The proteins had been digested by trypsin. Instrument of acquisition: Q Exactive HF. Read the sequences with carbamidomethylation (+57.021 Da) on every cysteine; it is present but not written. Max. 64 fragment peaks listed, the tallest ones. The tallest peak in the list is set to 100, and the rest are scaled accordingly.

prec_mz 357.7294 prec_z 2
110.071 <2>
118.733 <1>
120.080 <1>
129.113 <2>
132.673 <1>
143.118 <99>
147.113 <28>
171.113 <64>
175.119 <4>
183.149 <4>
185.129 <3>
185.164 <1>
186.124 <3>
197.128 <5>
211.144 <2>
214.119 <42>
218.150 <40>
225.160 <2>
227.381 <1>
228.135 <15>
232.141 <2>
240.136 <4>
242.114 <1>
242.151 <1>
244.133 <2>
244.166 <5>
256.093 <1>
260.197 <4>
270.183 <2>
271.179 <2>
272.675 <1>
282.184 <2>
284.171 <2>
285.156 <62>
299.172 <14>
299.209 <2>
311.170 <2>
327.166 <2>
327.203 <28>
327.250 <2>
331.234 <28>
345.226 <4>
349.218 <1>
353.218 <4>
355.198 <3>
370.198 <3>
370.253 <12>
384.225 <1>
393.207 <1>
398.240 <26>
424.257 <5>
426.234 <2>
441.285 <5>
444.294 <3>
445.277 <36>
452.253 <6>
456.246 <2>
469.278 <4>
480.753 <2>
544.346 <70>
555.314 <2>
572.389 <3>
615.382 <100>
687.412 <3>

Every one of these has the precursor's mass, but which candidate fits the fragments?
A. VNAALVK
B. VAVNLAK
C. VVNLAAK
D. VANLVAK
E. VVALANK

Option B. Matched b and y fragment ions: 5 for A, 10 for B, 3 for C, 8 for D and 4 for E.

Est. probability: 99%
Explained peaks: 147.113 = y1; 218.150 = y2; 331.234 = y3; 445.277 = y4; 544.346 = y5; 272.675 = y5^2; 615.382 = y6; 171.113 = b2; 270.183 = b3; 384.225 = b4; 143.118 = a2; 349.218 = parent-NH3^2; 185.129 = internal LA; 186.124 = internal VN-CO; 214.119 = internal VN; 228.135 = internal NL; 285.156 = internal AVN; 299.172 = internal NLA; 327.203 = internal VNL; 398.240 = internal AVNL